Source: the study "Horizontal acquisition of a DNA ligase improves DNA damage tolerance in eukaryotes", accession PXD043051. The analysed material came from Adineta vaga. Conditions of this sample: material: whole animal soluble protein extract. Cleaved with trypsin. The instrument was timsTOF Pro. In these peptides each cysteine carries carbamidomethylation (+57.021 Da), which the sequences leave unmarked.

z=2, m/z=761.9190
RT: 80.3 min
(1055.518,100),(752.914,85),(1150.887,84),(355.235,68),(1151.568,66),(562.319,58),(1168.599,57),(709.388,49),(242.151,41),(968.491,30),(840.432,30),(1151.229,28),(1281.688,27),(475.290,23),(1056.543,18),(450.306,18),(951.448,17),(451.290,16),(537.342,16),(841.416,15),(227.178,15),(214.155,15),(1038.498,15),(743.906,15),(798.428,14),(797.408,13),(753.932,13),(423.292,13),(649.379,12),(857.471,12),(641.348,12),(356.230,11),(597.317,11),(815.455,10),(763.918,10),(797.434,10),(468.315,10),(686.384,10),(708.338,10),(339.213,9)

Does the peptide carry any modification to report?
Nope.

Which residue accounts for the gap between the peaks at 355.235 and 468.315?
Here the gap is 113.080, a match for leucine or isoleucine (L/I) with its residue mass of 113.084.

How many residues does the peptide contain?
Number of residues: 13.

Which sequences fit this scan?
QLILSQMFSTLNK
Confidence: high, 99%

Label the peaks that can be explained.
1055.518: y9
752.914: precursor-H2O++
355.235: b3
1151.568: y10-NH3
562.319: y5
1168.599: y10
709.388: y6
242.151: b2
968.491: y8
840.432: y7
1281.688: y11
475.290: y4
450.306: b4-H2O
951.448: y8-NH3
451.290: b4-NH3
537.342: b5-H2O
227.178: int LI
214.155: a2
1038.498: y9-NH3
641.348: y11++
356.230: y3-H2O
797.434: b7-NH3
468.315: b4